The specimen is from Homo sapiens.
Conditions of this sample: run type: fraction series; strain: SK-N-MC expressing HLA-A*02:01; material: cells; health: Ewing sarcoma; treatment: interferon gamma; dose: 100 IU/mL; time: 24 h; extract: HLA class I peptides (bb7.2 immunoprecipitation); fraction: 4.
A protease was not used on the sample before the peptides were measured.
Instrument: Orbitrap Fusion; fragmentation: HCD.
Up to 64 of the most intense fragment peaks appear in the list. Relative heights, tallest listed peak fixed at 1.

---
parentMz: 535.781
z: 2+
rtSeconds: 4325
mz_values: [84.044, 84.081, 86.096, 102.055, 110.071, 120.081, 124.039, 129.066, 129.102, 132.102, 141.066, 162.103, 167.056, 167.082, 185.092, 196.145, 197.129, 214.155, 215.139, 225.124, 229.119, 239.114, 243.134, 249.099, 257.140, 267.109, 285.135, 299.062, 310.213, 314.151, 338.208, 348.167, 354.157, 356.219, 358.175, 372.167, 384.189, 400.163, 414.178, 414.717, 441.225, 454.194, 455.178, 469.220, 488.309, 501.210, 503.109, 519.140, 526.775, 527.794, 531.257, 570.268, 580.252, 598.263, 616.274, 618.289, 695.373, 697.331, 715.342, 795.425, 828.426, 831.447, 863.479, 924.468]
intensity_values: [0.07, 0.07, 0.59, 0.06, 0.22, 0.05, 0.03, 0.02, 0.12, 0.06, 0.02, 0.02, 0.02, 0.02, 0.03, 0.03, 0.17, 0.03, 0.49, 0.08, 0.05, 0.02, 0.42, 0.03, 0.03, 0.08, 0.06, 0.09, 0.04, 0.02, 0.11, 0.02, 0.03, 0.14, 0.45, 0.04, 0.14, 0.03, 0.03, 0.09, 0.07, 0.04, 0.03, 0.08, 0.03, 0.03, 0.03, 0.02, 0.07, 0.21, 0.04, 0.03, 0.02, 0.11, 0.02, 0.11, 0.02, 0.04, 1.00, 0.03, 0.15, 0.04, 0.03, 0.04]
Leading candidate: ELLPSFHEV
Confidence in the match: 99%
Elemental formula: C50H75N11O15
Calculated mass: 1069.5444 Da
Explained intensity: 77%
Bonds covered: 5 of 8
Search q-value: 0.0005
Source protein: Suppressor of tumorigenicity 7 protein (ST7, Q9NRC1)
Residues: 496-504
Measured neutral mass: 1069.547 Da
Peaks accounted for: [(84.044, "E-H2O immonium"), (86.096, "L/I immonium"), (102.055, "a1"), (110.071, "H immonium"), (120.081, "F immonium"), (167.082, "int(PS-H2O)"), (185.092, "int(PS)"), (215.139, "a2"), (225.124, "b2-H2O"), (229.119, "y2-H2O"), (239.114, "int(HE-CO)"), (243.134, "b2"), (249.099, "int(HE-H2O)"), (257.140, "int(FH-CO)"), (267.109, "int(HE)"), (285.135, "int(FH)"), (338.208, "b3-H2O"), (354.157, "int(SFH-H2O)"), (356.219, "b3"), (358.175, "y6++"), (372.167, "int(SFH)"), (384.189, "y3"), (414.178, "int(FHE)"), (414.717, "y7++"), (469.220, "int(PSFH)"), (501.210, "int(SFHE)"), (526.775, "prec-H2O++"), (531.257, "y4"), (598.263, "int(PSFHE)"), (618.289, "y5"), (697.331, "y6-H2O"), (715.342, "y6"), (828.426, "y7")]